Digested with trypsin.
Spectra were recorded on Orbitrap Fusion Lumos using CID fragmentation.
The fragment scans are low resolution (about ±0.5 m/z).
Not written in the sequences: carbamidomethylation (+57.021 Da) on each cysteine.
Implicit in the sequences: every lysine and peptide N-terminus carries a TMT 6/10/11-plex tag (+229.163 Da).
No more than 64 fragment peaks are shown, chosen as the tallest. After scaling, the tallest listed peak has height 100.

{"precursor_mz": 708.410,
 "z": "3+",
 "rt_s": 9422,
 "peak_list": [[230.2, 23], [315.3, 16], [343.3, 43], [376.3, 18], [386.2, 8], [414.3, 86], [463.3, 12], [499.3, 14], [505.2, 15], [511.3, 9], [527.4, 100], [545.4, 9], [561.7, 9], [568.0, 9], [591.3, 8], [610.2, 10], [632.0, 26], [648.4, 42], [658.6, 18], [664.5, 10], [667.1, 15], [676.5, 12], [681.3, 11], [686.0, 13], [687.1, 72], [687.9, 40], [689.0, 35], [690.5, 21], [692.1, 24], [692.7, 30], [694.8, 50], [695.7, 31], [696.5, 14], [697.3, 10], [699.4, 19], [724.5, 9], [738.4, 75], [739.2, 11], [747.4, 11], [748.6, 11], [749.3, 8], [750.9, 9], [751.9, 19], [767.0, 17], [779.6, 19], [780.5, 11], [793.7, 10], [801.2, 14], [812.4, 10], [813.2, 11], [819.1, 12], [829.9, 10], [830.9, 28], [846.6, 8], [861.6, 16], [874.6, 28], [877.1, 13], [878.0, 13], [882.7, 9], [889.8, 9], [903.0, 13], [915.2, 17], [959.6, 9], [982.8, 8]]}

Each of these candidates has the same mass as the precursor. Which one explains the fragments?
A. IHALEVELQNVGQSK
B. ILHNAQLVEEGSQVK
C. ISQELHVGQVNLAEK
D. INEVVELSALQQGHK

A
Matched b and y ions stand at 17 for A, 6 for B, 7 for C and 3 for D.

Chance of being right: 0.99
Interpreted peaks:
b11^2: 738.4
b1: 343.3
y4: 648.4
b13^2: 830.9
b14^2 or b6-18: 874.6
b9^2: 632.0
y1: 376.3
b12^2: 767.0
y6: 861.6
a1: 315.3
y2: 463.3
y5: 747.4
b5: 793.7
b4: 664.5
b8^2: 568.0
b7^2: 511.3
y3: 591.3